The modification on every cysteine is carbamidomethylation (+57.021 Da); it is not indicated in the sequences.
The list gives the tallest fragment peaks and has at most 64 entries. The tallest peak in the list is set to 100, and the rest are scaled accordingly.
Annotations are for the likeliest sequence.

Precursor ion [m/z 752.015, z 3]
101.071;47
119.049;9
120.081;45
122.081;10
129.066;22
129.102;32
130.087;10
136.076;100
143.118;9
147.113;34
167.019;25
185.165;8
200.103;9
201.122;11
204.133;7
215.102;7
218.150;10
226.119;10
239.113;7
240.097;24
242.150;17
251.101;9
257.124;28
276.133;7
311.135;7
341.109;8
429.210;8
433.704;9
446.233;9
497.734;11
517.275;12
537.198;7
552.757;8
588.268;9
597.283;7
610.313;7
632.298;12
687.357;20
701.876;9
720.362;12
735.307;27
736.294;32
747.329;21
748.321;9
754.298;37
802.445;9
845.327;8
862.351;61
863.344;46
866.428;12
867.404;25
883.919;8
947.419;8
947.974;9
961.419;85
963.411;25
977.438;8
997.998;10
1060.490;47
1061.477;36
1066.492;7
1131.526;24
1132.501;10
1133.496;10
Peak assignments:
147.113  y_1 +K
218.150  y_2 +A
446.233  y_4 +NN
517.275  y_5 +A
632.298  y_6 +D
747.329  y_7 +D
862.351  y_8 +D
961.419  y_9 +V
1060.490  y_10 +V
1131.526  y_11 +A
276.133  b_2 +QF
129.102  y_1-H2O
130.087  y_1-NH3
201.122  y_2-NH3
429.210  y_4-NH3
845.327  y_8-NH3
537.198  b_4-NH3
735.307  b_6-H2O
736.294  b_6-NH3
977.438  b_8-NH3
101.071  a_1
200.103  internal QA
215.102  internal VD
242.150  internal LQ
257.124  internal QQ
120.081  imm F
136.076  imm Y
Candidate peptides:
1) QFYDQALQQAVVDDDANNAK with an M+1 precursor	45%
2) QFYDQALQ[Deamidated]QAVVDDDANNAK	20%
3) QFYDQALQQ[Deamidated]AVVDDDANNAK	20%
4) QFYDQ[Deamidated]ALQQAVVDDDANNAK	5%
Measured neutral mass: 2253.023 Da (M+1 peak)

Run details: The sample was obtained from Homo sapiens. Recorded for this sample: method: Q Exactive, LC-MS/MS. The sample was digested using trypsin. Fragmentation by HCD.